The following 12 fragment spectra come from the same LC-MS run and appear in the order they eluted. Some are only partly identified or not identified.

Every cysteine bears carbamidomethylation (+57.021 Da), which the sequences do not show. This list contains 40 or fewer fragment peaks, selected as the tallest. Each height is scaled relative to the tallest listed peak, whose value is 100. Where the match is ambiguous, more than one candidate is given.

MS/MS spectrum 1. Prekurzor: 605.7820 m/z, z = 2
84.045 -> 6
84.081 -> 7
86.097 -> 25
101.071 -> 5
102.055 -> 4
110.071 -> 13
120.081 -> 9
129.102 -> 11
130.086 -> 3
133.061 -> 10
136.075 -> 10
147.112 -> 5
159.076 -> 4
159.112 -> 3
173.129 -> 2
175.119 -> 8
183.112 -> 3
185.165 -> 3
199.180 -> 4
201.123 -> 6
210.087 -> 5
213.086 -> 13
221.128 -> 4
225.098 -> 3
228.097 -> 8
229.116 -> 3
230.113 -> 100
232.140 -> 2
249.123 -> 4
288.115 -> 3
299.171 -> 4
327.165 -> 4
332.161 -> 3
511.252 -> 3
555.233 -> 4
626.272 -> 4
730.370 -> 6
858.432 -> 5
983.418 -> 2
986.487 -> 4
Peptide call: ASSVTTFTGEPN
ID confidence: moderate
Also possible: none close
Identified fragments: 133.061: y1+, 230.113: y2+, 159.076: b2+, 213.086: y2-NH3+, 228.097: b3-H2O+, 327.165: b4-H2O+, 173.129: VT-CO internal, 183.112: VT-H2O internal, 201.123: VT internal, 221.128: TF-CO internal, 249.123: TF internal, 84.045: E-H2O immonium, 102.055: E immonium, 120.081: F immonium

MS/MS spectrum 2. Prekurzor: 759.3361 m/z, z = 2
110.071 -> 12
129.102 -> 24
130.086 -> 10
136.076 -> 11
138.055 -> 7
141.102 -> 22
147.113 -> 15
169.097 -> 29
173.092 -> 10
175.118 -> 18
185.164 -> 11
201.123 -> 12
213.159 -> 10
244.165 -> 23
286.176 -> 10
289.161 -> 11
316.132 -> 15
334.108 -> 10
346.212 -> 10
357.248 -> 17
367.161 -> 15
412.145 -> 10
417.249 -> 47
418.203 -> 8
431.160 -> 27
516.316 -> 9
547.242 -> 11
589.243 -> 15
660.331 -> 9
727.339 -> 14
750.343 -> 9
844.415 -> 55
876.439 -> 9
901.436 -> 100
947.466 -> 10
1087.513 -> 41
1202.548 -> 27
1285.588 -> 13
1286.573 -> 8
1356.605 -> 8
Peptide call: PAM[+15.9949]DWGPSLEENR
ID confidence: very strong
Also possible: none close
Precursor mass error: -2.6 ppm
Backbone bonds with an ion: 10 of 12
Protein match: Sodium-dependent proline transporter (Slc6a7, Q6PGE7)
Identified fragments: 175.118: y1+, 289.161: y2+, 418.203: y3+, 547.242: y4+, 660.331: y5+, 844.415: y7+, 901.436: y8+, 1087.513: y9+, 1202.548: y10+, 169.097: b2+, 316.132: b3+, 431.160: b4+, 367.161: b4-CH4SO+, 141.102: a2+, 727.339: precursor-CH4SO++, 201.123: SL internal, 334.108: AM[+15.9949]D internal

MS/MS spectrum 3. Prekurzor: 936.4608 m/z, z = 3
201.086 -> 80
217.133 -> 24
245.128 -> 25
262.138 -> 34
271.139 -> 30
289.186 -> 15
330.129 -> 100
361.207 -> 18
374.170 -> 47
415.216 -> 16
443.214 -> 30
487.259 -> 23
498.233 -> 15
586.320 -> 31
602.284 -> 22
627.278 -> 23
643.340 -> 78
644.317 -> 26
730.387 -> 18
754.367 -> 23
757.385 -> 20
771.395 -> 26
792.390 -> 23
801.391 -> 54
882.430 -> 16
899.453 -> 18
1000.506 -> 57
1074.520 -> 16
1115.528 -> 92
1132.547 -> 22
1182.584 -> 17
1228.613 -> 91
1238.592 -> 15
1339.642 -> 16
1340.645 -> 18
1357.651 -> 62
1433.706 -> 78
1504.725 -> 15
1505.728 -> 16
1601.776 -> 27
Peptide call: AEEIVN[+0.9840]GM[+15.9949]IEAAKPVYTQDCPLAAAK selected as M+1
ID confidence: strong
Also possible: none close
Backbone bonds with an ion: 7 of 25
Protein match: Alanine--tRNA ligase, cytoplasmic (Aars1, Q8BGQ7)
Identified fragments: 289.186: y3+, 730.387: y7+, 1074.520: y10+, 1433.706: y13+, 1182.584: y22++, 201.086: b2+, 330.129: b3+, 443.214: b4+, 415.216: a4+

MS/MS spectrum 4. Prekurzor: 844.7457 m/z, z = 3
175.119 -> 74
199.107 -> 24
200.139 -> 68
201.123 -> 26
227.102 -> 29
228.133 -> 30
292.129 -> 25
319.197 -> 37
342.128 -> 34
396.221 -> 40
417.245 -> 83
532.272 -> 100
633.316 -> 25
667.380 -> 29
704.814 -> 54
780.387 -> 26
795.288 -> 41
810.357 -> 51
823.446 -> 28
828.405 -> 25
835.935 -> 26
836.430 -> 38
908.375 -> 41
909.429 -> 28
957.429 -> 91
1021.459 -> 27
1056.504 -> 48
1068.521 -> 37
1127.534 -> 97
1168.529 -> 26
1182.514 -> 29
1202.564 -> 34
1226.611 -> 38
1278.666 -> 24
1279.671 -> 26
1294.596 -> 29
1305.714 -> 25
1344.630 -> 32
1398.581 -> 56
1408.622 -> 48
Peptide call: NLPAVQTVAPMPEDSAENM[+15.9949]SITAK selected as M+2
ID confidence: strong
Also possible: none close
Backbone bonds with an ion: 7 of 23
Protein match: Neurobeachin (Nbea, Q9EPN1)
Identified fragments: 319.197: y3+, 780.387: y7+, 909.429: y8+, 1182.514: y11+, 1408.622: y13+, 704.814: y13++, 228.133: b2+, 396.221: b4+, 201.123: y2-NH3+, 1344.630: y13-CH4SO+, 200.139: a2+, 342.128: PED internal

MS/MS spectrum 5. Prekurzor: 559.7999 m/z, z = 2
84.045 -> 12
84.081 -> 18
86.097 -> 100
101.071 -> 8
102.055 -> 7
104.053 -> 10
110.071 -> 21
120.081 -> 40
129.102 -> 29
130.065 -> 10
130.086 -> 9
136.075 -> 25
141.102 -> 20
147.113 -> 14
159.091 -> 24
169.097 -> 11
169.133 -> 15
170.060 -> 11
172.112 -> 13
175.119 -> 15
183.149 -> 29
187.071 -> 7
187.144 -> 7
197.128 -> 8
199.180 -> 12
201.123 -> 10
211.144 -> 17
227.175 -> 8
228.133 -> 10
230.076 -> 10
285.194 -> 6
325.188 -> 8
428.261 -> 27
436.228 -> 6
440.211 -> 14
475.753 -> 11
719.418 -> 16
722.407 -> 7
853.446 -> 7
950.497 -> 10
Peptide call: PAPMDLSFIK
ID confidence: moderate
Also possible: none close
Identified fragments: 147.113: y1+, 722.407: y6+, 853.446: y7+, 950.497: y8+, 475.753: y8++, 169.097: b2+, 129.102: y1-H2O+, 130.086: y1-NH3+, 141.102: a2+, 84.081: K-NH3 immonium, 86.097: L/I immonium, 104.053: M immonium, 120.081: F immonium

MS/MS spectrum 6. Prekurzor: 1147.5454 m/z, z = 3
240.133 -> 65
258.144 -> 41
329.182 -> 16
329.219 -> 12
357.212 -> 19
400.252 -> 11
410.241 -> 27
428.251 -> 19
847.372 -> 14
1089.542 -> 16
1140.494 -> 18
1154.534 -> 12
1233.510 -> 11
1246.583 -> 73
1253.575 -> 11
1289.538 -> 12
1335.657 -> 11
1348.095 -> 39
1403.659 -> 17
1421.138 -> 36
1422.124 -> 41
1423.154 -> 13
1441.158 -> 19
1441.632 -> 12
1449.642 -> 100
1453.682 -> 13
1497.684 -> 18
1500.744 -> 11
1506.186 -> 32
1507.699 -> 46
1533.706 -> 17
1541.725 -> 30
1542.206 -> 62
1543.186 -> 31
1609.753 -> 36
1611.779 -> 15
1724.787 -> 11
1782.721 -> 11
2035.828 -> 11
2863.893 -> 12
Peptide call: GSLVALGFSDGQEARPEDIGWLNGYNETTGER selected as M+2
ID confidence: strong
Also possible: none close
Backbone bonds with an ion: 10 of 31
Protein match: Phosphatidylinositol 3-kinase regulatory subunit alpha (Pik3r1, P26450)
Identified fragments: 1140.494: y10+, 1253.575: y11+, 1609.753: y14+, 1724.787: y15+, 1246.583: y22++, 1421.138: y25++, 1449.642: y26++, 1506.186: y27++, 1541.725: y28++, 258.144: b3+, 357.212: b4+, 428.251: b5+, 1441.158: y26-NH3++, 1497.684: y27-NH3++, 240.133: b3-H2O+, 410.241: b5-H2O+, 329.219: a4+, 400.252: a5+

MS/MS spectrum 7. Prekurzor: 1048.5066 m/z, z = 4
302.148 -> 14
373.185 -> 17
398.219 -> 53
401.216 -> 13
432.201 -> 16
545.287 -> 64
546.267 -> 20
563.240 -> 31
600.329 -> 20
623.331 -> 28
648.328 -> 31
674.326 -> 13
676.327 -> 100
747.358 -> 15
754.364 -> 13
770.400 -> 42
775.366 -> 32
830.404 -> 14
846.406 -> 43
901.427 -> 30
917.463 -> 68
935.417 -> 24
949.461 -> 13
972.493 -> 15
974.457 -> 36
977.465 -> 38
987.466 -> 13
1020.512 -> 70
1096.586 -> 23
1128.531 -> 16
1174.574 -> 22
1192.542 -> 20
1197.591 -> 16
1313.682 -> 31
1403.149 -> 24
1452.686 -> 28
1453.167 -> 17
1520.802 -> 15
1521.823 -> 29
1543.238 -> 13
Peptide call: LN[+0.9840]LFTTDEEEEHAALSRPEELSYEVISIQATQDQQR
ID confidence: weak
Also possible: none close
Identified fragments: 546.267: y4+, 674.326: y5+, 775.366: y6+, 846.406: y7+, 974.457: y8+, 1174.574: y10+, 901.427: b16++, 1403.149: b24++, 1452.686: b25++

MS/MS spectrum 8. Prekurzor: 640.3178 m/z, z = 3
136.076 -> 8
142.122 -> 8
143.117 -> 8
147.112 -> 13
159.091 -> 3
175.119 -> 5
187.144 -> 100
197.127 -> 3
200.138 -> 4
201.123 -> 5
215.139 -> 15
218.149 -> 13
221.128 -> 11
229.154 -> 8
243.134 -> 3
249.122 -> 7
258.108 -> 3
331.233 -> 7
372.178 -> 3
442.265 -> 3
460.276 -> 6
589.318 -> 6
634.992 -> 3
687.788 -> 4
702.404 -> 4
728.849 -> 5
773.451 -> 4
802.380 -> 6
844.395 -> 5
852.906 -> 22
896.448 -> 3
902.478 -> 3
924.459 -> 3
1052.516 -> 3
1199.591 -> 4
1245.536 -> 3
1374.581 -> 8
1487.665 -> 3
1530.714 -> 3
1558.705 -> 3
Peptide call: TITFEQFQEALEELAK plus a sodium ion in place of a proton (+21.982 Da), site not determined
ID confidence: strong
Also possible: none close
Protein match: Tubulin polymerization-promoting protein (Tppp, Q7TQD2)
Identified fragments: 147.112: y1+, 218.149: y2+, 331.233: y3+, 460.276: y4+, 589.318: y5+, 702.404: y6+, 924.459: y8+, 1052.516: y9+, 1199.591: y10+, 728.849: y12++, 802.380: y13++, 852.906: y14++, 215.139: b2+, 200.138: y2-H2O+, 201.123: y2-NH3+, 442.265: y4-H2O+, 844.395: y14-NH3++, 197.127: b2-H2O+, 187.144: a2+, 221.128: TF-CO internal, 243.134: LE internal, 249.122: TF internal, 258.108: EQ internal, 372.178: LEE internal

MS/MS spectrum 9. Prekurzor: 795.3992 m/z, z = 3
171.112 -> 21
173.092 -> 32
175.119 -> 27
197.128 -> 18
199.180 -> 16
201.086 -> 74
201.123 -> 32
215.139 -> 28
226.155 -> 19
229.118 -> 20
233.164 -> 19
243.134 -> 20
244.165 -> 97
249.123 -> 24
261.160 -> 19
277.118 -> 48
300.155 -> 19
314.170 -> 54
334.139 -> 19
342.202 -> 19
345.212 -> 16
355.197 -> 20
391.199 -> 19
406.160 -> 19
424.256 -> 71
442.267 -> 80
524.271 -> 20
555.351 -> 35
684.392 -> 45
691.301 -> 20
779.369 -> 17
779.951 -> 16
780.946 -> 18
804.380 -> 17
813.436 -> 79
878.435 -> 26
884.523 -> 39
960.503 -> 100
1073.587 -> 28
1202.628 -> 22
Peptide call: AELLDAFSEGFELFEELPTPK selected as M+2
ID confidence: very strong
Also possible: none close
Backbone bonds with an ion: 11 of 20
Protein match: EEF1A lysine methyltransferase 2 (Eef1akmt2, Q9D853)
Identified fragments: 244.165: y2+, 345.212: y3+, 442.267: y4+, 555.351: y5+, 684.392: y6+, 813.436: y7+, 960.503: y8+, 1073.587: y9+, 1202.628: y10+, 201.086: b2+, 314.170: b3+, 226.155: y2-H2O+, 424.256: y4-H2O+, 524.271: b5-H2O+, 173.092: a2+, 201.123: LD-CO internal, 215.139: EL-CO internal, 229.118: LD internal, 233.164: LF-CO internal, 243.134: EL internal, 249.123: FE-CO internal, 261.160: LF internal, 277.118: FE internal, 300.155: LDA internal, 334.139: DAF internal, 342.202: LLD internal, 406.160: FEE internal

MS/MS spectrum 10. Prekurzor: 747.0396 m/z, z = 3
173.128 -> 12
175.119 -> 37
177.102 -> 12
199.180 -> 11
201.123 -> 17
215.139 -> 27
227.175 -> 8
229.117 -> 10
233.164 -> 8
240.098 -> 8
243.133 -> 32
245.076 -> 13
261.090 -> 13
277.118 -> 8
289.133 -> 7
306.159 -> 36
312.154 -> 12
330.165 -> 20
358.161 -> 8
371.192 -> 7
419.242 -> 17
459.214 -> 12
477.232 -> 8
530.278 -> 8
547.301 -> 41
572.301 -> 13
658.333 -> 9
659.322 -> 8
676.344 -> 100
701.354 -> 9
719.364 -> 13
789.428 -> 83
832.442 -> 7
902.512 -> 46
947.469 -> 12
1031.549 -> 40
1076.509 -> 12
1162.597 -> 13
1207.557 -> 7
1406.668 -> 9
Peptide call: IESLEFLDEMELLEQLMR selected as M+1
ID confidence: very strong
Also possible: none close
Backbone bonds with an ion: 14 of 17
Protein match: Leucine carboxyl methyltransferase 1 (Lcmt1, A2RTH5)
Identified fragments: 175.119: y1+, 306.159: y2+, 419.242: y3+, 547.301: y4+, 676.344: y5+, 789.428: y6+, 902.512: y7+, 1031.549: y8+, 1162.597: y9+, 1406.668: y11+, 243.133: b2+, 330.165: b3+, 719.364: b6+, 832.442: b7+, 947.469: b8+, 1076.509: b9+, 1207.557: b10+, 289.133: y2-NH3+, 530.278: y4-NH3+, 658.333: y5-H2O+, 659.322: y5-NH3+, 312.154: b3-H2O+, 701.354: b6-H2O+, 215.139: a2+, 173.128: SL-CO internal, 199.180: LL-CO internal, 201.123: SL internal, 227.175: LL internal, 229.117: LD internal, 245.076: DE internal, 261.090: EM internal, 277.118: EF internal, 358.161: LDE internal, 371.192: LEQ internal, 477.232: SLEF internal

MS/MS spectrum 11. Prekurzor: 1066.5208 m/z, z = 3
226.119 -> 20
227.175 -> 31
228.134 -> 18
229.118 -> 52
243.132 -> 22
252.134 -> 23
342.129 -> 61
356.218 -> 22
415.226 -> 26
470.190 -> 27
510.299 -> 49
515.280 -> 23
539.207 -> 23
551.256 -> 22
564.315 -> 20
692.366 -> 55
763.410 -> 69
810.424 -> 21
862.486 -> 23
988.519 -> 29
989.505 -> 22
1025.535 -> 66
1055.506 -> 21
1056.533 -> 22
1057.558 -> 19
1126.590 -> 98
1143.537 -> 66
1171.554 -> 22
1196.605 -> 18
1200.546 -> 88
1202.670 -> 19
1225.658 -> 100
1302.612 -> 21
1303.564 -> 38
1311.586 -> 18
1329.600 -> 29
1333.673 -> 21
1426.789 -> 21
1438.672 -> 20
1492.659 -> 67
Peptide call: LLEPEDIM[+15.9949]VDMPDEQSIVTYVAQFLER selected as M+1
ID confidence: strong
Also possible: none close
Backbone bonds with an ion: 12 of 26
Protein match: Calmin (Clmn, Q8C5W0)
Identified fragments: 564.315: y4+, 692.366: y5+, 763.410: y6+, 862.486: y7+, 1025.535: y8+, 1126.590: y9+, 1225.658: y10+, 227.175: b2+, 356.218: b3+, 810.424: b7+, 1056.533: b9+, 1171.554: b10+, 342.129: PED internal, 470.190: PDEQ internal

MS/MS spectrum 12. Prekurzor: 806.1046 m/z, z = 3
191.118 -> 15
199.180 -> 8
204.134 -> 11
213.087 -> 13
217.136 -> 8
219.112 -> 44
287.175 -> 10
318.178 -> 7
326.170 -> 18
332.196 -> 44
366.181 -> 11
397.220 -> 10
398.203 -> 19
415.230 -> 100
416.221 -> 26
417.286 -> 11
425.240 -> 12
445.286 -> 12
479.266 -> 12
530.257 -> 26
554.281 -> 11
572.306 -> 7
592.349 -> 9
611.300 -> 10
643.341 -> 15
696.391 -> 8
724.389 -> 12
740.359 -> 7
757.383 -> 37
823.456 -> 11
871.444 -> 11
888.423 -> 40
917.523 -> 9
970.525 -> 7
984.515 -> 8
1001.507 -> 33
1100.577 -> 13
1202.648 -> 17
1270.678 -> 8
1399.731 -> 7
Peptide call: FALIFPDLVEGLVLMNIDPNGK selected as M+1
ID confidence: very strong
Also possible: none close
Backbone bonds with an ion: 16 of 21
Protein match: Protein NDRG4 (Ndrg4, Q8BTG7)
Identified fragments: 204.134: y2+, 318.178: y3+, 415.230: y4+, 530.257: y5+, 643.341: y6+, 757.383: y7+, 888.423: y8+, 1001.507: y9+, 1100.577: y10+, 1270.678: y12+, 1399.731: y13+, 219.112: b2+, 332.196: b3+, 445.286: b4+, 592.349: b5+, 1202.648: b11+, 397.220: y4-H2O+, 398.203: y4-NH3+, 740.359: y7-NH3+, 191.118: a2+, 417.286: a4+, 213.087: PD internal, 326.170: PDL internal, 425.240: PDLV internal, 554.281: PDLVE internal, 611.300: PDLVEG internal

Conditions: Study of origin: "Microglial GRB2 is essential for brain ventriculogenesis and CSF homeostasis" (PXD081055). Species of origin: Mus musculus. The study asks how loss of the adaptor protein GRB2 in microglia affects brain development and cerebrospinal fluid homeostasis. Whole brains from control (Grb2 fl/fl) mice and hydrocephalic mice with microglia-specific Grb2 deletion (Cx3cr1-Cre Grb2 fl/fl) were compared by label-free proteomics. Sample details: material: whole brain; genotype: wild type (Grb2 fl/fl control). The digestion used trypsin. Data were collected with HCD fragmentation on Q Exactive Plus.